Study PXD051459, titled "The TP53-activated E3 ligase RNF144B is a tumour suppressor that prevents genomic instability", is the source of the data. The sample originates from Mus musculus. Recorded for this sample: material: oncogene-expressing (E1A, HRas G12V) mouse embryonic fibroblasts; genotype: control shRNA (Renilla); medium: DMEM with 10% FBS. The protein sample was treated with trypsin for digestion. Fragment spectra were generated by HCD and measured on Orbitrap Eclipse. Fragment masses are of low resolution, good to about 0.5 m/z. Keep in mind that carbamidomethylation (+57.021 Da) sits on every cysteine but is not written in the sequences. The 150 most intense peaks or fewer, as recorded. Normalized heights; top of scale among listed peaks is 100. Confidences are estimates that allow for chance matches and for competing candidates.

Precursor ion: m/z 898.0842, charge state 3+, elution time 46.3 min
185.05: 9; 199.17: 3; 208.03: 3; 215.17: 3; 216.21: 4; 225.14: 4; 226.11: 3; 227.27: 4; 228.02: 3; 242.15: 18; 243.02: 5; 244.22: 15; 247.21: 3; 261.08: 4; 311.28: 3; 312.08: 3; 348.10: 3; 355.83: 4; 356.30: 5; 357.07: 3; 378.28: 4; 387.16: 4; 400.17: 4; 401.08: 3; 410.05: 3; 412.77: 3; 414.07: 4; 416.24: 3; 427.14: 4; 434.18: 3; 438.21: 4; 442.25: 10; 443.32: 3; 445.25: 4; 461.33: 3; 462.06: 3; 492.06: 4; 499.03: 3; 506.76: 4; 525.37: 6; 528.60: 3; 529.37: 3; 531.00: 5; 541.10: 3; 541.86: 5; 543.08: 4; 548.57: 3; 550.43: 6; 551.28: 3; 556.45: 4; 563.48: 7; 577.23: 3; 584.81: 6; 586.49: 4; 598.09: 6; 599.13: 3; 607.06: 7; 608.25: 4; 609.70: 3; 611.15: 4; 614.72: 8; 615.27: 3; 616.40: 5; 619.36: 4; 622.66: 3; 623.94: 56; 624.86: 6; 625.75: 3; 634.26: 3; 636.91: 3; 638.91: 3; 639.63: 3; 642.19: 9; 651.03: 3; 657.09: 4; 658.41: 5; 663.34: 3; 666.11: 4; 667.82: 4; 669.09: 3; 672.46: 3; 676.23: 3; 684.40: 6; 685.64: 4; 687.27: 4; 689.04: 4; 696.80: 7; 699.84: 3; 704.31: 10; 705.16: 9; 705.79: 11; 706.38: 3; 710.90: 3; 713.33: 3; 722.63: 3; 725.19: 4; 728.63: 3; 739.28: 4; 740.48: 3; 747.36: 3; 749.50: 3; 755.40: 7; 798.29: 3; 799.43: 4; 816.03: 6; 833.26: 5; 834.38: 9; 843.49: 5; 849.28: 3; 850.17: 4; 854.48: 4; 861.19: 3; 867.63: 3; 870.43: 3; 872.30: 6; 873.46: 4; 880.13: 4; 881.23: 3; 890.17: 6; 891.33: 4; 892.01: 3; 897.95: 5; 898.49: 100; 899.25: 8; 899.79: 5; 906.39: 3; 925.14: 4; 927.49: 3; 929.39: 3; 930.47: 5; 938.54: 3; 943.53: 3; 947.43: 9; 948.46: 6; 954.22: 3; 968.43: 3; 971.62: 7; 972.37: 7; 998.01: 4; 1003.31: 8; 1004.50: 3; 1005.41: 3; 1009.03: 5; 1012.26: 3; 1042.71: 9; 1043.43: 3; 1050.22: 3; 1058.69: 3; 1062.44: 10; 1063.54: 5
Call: LQAESKPEESLAYPSDGGEGTGNMPK
Match confidence: very high
Chemical formula: C113H178N30O44S; Mass error: -1.0 ppm; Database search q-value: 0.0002; Taxon: Mus musculus; Residues the ladder does not order: L1-Q2, A3-E4, S5-S10, P14-S15, G20-M24, P25-K26
Labelled peaks: b2 (242.15), y2 (244.22), b4 (442.25), b4 iso1 (443.32), b10++ (550.43), b11++ (607.06), y13++ (623.94), y7 (704.31), y14++ (705.79), b15++ (816.03), y8 (833.26), y10 (947.43), y10 iso1 (948.46), y11 (1062.44), y11 iso1 (1063.54)